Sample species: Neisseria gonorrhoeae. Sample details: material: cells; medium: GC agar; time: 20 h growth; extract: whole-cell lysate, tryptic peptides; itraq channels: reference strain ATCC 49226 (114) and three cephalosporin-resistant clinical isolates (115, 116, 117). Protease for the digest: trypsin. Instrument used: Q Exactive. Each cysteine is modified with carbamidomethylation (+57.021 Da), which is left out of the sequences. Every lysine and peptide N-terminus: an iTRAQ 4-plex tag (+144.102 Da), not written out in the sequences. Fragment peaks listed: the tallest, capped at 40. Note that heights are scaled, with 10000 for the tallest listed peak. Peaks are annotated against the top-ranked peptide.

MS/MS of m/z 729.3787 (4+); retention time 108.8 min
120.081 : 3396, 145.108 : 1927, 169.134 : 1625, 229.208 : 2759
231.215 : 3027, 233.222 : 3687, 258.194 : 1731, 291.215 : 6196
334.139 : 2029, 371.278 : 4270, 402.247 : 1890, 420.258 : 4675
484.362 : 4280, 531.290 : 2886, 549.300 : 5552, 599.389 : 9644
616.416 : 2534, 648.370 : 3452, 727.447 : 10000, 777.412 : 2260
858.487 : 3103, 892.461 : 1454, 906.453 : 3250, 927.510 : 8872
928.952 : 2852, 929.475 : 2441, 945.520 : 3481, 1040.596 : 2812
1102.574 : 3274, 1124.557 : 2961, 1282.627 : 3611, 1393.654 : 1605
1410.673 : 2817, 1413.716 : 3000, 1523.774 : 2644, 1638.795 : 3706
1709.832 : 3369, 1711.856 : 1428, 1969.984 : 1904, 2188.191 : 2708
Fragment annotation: no assignments
Candidates, best first: unassigned